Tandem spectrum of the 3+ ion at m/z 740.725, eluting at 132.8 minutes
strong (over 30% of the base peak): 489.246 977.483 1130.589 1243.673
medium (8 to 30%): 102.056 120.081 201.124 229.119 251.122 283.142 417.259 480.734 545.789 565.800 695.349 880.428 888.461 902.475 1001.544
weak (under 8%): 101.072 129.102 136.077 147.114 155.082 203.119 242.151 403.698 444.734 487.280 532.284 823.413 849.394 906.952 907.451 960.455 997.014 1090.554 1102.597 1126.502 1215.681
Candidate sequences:
- VEFLRNELEIPGQYDGRGK: 0.99
Backbone bonds with an ion: 11 of 18; Residues the ladder does not order: V1-E2, F3-E7, G16-G18
Annotated peaks:
101.072,immonium Q
102.056,immonium E
120.081,immonium F
129.102,y1-H2O
136.077,immonium Y
147.114,y1
155.082,int(PG)
201.124,a2
229.119,b2
283.142,int(PGQ)
403.698,y7-NH3 2+
417.259,y4
444.734,b7 2+
480.734,y9-NH3 2+
489.246,y9 2+
532.284,y5
545.789,y10 2+
565.800,b9 2+
695.349,y6
823.413,y7
880.428,y8
888.461,b7
960.455,y9-NH3
977.483,y9
1001.544,b8
1102.597,a9
1130.589,b9
1215.681,a10
1243.673,b10

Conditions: The sample was sourced from Homo sapiens. Experimental condition: method: Q Exactive, LC-MS/MS. Digestion of the proteins employed trypsin. Note that fragmentation was by HCD.